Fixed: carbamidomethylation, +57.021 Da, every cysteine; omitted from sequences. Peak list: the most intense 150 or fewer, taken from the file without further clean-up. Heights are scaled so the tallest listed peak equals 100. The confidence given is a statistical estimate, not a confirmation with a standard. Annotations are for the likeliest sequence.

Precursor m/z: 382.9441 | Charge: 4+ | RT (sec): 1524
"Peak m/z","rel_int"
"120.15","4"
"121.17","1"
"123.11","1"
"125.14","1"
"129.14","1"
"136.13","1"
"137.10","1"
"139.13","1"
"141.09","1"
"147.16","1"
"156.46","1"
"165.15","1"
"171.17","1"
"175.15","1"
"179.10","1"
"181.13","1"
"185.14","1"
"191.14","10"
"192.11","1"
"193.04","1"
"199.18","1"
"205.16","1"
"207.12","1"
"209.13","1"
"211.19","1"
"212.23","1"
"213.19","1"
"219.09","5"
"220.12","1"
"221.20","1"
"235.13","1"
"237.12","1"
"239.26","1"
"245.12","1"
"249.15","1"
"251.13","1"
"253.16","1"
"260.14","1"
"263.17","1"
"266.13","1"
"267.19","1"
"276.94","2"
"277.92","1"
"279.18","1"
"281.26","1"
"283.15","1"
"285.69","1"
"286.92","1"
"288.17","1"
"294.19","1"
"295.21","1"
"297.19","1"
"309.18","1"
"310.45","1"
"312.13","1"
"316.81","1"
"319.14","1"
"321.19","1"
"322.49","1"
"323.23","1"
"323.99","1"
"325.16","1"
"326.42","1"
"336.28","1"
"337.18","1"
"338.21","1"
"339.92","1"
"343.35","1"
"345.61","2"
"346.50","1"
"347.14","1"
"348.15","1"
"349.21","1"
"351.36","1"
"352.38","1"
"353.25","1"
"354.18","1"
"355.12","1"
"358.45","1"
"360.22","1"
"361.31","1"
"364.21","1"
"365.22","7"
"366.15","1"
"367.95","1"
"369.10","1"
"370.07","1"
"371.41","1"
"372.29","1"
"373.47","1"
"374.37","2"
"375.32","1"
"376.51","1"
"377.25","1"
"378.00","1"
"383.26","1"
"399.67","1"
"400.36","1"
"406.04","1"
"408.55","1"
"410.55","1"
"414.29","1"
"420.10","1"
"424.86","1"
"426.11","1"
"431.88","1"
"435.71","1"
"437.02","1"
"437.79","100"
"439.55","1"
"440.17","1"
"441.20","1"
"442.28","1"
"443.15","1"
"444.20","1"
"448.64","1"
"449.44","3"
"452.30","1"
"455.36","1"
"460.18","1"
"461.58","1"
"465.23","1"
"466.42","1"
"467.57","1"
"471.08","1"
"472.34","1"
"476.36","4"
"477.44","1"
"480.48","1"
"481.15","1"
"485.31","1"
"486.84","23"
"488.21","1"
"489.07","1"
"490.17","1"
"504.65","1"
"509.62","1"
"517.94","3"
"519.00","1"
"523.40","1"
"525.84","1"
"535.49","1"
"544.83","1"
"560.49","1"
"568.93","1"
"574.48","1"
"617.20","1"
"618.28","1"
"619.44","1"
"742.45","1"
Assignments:
  437.79 y10^3
  486.84 y11^3
  191.14 a2
  219.09 b2
  120.15 imm F
  517.94 y8^2
  449.44 y7^2
  345.61 y8^3
Plausible peptides: {"AFYLHVLDEEHR": 0.99}
PTMs: none
Elemental formula: C70H101N19O20
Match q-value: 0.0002
Protein match: Catalase (CAT, F7D854)
Taxon: Equus caballus
Order not shown by the fragments: Y3-L4, V6-R12

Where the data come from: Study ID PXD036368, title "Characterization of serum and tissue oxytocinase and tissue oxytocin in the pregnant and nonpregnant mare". The sample originates from Equus caballus. The enzyme used for digestion was trypsin. The data come from Orbitrap Fusion. Fragments were measured at unit resolution, so match them within 0.5 m/z.